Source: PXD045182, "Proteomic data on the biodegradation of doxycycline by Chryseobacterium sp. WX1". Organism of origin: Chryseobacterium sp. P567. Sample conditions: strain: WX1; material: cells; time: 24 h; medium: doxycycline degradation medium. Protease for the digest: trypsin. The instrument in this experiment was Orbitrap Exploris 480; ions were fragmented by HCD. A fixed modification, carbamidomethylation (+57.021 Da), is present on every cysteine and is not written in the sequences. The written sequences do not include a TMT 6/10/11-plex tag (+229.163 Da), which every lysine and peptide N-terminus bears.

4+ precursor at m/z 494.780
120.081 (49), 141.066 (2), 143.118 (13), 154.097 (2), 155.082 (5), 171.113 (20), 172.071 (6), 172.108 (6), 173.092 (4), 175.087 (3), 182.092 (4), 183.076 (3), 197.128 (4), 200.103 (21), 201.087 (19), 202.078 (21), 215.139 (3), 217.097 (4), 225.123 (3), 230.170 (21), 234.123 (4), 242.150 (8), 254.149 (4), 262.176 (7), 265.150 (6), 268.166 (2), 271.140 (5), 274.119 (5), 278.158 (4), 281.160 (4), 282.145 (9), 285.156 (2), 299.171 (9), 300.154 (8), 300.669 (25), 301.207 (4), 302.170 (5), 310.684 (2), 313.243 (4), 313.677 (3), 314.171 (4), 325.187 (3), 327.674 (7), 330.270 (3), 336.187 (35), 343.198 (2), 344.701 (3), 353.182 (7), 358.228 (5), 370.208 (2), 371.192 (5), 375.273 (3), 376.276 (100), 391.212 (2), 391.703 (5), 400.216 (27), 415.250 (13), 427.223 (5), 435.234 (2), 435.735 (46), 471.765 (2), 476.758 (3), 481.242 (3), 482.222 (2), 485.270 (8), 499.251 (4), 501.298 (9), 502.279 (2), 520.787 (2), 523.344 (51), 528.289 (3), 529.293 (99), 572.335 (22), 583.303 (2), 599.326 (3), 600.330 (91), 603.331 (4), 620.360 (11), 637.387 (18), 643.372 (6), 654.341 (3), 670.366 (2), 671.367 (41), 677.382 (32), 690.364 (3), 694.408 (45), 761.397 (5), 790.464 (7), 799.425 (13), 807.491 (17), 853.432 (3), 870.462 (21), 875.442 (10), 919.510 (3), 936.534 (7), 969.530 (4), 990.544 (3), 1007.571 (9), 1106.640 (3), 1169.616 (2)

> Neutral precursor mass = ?
It is 1975.091 Da, since (m/z − 1.00728) × 4 gives that value.

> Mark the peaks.
y1 376.276 | y2 523.344 | y2++ 262.176 | y3 637.387 | y4 694.408 | y5 807.491 | y6 936.534 | y7 1007.571 | y8 1106.640 | b1 301.207 | b2 358.228 | b3 415.250 | b4 529.293 | b5 600.330 | b6 671.367 | b7 799.425 | b8 870.462 | b9 969.530 | b11 1169.616 | y3-NH3 620.360 | y3-NH3++ 310.684 | y4-NH3 677.382 | y5-NH3 790.464 | y6-NH3 919.510 | y7-NH3 990.544 | b5-NH3 583.303 | b6-NH3 654.341 | b8-NH3 853.432 | a4 501.298 | a5 572.335 | a6 643.372 | AV-CO internal 143.118 | AV internal 171.113 | GN internal 172.071 | AQ-CO internal 172.108 | AE-CO internal 173.092 | AE-H2O internal 183.076 | AQ internal 200.103 | AE internal 201.087 | AVA internal 242.150 | AAQ internal 271.140 | VAE-H2O internal 282.145 | LGN internal 285.156 | QAV internal 299.171 | VAE internal 300.154 | AEL internal 314.171 | AQAV internal 370.208 | AVAE internal 371.192 | Imm-F 120.081 | cleaved tag 230.170

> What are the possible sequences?
1. AGGNAAQAVAELGNFK	0.99

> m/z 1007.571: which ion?
m/z 1007.571 is identified as y7, representing the last 7 residues (AELGNFK), charge 1+.

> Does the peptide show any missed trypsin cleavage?
None present.

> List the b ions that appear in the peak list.
b1, b2, b3, b4, b5, b6, b7, b8, b9 and b11.

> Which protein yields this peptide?
4Fe-4S dicluster domain-containing protein (EU348_18225, A0A411DRM4, Chryseobacterium indologenes), residues 528 to 543 (shared; other genes: 1).